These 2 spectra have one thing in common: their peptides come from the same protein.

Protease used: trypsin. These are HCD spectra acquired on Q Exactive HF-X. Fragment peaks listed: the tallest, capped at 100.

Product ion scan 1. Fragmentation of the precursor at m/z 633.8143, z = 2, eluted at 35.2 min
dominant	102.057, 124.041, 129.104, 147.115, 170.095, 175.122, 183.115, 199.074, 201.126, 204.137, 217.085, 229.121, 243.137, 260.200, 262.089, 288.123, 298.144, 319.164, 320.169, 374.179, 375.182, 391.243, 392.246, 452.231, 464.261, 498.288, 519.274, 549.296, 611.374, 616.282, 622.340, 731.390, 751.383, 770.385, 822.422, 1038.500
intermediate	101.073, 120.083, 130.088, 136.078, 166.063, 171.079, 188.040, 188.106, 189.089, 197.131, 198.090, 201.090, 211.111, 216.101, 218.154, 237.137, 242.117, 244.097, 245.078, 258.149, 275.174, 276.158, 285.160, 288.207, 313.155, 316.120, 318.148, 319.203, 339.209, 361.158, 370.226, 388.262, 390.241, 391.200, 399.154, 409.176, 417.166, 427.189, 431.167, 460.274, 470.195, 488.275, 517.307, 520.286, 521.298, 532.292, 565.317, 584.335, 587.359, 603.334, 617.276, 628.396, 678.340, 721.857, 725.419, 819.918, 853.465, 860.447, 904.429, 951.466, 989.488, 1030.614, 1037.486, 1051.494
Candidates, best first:
1. EVSEAEGINYR | good
Fragment ions: a1 (102.057), imm Y (136.078), y1 (175.122), a2 (201.126), b2-H2O (211.111), b2 (229.121), int(GIN) (285.160), int(SEA) (288.123), b3-H2O (298.144), int(INY) (391.200), int(SEAE) (417.166), b4-H2O (427.189), y3 (452.231), y4 (565.317), y5 (622.340), y6 (751.383), y7 (822.422), y8 (951.466), y9 (1038.500)

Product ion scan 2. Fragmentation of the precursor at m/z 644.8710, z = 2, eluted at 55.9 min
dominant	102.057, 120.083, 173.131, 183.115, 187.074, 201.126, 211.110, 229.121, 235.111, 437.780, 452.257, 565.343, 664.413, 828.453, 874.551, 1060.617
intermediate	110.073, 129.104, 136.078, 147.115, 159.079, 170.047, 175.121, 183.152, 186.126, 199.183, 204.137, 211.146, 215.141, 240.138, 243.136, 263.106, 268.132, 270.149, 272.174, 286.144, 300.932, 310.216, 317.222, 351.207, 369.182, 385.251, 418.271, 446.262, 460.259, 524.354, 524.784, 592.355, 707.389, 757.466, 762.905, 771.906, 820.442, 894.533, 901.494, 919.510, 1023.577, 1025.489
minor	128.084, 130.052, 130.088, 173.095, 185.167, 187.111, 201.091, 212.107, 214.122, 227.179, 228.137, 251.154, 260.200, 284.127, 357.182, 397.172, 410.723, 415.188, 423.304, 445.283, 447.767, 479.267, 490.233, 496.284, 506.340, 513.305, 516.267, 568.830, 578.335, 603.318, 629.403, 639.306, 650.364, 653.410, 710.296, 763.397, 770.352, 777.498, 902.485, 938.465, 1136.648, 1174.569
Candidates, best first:
1. EVGEPLVLTFGK | firm
Fragment ions: a1 (102.057), imm F (120.083), y1-H2O (129.104), y1-NH3 (130.088), y1 (147.115), int(GE-CO) (159.079), int(PL-CO) (183.152), y2-H2O (186.126), int(GE) (187.074), y2-NH3 (187.111), a2 (201.126), y2 (204.137), b2-H2O (211.110), int(PL) (211.146), int(LT) (215.141), b2 (229.121), b3-H2O (268.132), int(GEP) (284.127), b3 (286.144), int(PLV) (310.216), y3 (351.207), b4 (415.188), int(PLVL) (423.304), y8++ (437.780), y4 (452.257), int(PLVLT) (524.354), y5 (565.343), y6 (664.413), y7 (777.498), y8 (874.551), y10 (1060.617)

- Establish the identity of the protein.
  Allantoate deiminase (allC, A0AAW9JR08, Carnobacterium maltaromaticum).

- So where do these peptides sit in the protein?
  EVGEPLVLTFGK (256-267), EVSEAEGINYR (341-351).

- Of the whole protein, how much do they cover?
  They cover 6% of the protein, 23 of its 412 residues.